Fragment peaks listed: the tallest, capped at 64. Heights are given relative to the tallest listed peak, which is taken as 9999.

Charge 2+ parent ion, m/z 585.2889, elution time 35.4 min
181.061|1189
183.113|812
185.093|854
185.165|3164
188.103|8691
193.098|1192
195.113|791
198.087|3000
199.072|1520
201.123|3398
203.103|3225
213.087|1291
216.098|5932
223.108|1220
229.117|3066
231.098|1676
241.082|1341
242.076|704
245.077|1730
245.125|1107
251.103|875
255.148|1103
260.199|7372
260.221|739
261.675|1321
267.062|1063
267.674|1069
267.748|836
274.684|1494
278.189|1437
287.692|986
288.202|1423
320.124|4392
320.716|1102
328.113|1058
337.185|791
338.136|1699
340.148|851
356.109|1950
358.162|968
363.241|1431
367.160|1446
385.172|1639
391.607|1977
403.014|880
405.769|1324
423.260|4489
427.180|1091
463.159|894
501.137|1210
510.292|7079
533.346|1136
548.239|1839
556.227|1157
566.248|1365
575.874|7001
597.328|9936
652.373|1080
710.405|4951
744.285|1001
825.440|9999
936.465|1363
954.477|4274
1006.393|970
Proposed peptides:
#1 NTEDLSSYLK: 0.99
Modifications: none
Molecular formula: C50H80N12O20
Theoretical neutral mass: 1168.5612 Da
Bond coverage: 7 of 9
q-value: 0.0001
Neutral mass: 1168.563 Da
Stretches of unproven order: N1-T2, L9-K10
Peak identities:
260.199,y2
423.260,y3
510.292,y4
597.328,y5
710.405,y6
825.440,y7
954.477,y8
216.098,b2
936.465,y8-H2O
198.087,b2-H2O
199.072,b2-NH3
328.113,b3-NH3
556.227,b5-NH3
188.103,a2
183.113,internal-LS-H2O
201.123,internal-LS
203.103,internal-TE-CO
213.087,internal-TE-H2O
223.108,internal-SY-CO
229.117,internal-DL
231.098,internal-TE
245.077,internal-ED
251.103,internal-SY
320.124,internal-SSY-H2O
338.136,internal-SSY
340.148,internal-EDL-H2O
358.162,internal-EDL

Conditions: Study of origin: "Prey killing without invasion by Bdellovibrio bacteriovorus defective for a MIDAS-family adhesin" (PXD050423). Recorded for this sample: organism: Escherichia coli prey with Bdellovibrio bacteriovorus predator; strain: B. bacteriovorus HD100 Δbd0875 on E. coli S17-1; material: empty bdelloplasts enriched by Percoll gradient; genotype: predator deletion of bd0875 (MIDAS adhesin). The enzyme used for digestion was trypsin. For these measurements the instrument was Q Exactive and fragmentation was done by HCD.